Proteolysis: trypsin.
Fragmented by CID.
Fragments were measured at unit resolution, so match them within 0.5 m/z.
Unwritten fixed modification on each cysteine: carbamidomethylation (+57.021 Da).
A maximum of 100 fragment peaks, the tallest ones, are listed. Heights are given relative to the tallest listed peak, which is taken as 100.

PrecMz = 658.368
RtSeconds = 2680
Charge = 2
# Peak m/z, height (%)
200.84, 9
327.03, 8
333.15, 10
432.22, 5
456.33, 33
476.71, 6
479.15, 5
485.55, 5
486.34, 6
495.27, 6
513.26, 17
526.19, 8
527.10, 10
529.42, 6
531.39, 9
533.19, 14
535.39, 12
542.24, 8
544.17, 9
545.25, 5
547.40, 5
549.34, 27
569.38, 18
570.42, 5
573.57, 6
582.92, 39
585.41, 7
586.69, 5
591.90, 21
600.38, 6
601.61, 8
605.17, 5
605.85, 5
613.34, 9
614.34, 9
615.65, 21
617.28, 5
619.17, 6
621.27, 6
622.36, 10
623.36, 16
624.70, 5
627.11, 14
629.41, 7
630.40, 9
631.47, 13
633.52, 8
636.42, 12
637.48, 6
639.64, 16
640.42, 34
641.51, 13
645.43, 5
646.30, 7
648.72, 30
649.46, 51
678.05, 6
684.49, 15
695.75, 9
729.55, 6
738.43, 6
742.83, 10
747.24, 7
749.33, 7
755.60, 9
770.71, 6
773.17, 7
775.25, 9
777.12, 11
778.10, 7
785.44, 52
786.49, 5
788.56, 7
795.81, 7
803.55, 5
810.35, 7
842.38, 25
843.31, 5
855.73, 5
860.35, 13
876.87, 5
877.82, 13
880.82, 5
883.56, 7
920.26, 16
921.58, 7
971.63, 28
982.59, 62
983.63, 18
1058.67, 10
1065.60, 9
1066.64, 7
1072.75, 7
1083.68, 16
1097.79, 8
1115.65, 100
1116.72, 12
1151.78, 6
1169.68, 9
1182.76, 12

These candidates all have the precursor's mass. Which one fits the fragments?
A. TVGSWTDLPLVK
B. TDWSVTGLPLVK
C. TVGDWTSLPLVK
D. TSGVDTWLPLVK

The peptide is TVGSWTDLPLVK (A).

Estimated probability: 99%
Peak annotations: 456.33 = y4 | 486.34 = y8^2 | 513.26 = b5-18 | 531.39 = b5 | 569.38 = y5 | 570.42 = y5 isotope | 649.46 = precursor-18^2 | 684.49 = y6 | 785.44 = y7 | 786.49 = y7 isotope | 842.38 = b8-18 | 843.31 = b8-18 isotope | 860.35 = b8 | 971.63 = y8 | 1058.67 = y9 | 1115.65 = y10 | 1116.72 = y10 isotope | 1169.68 = b11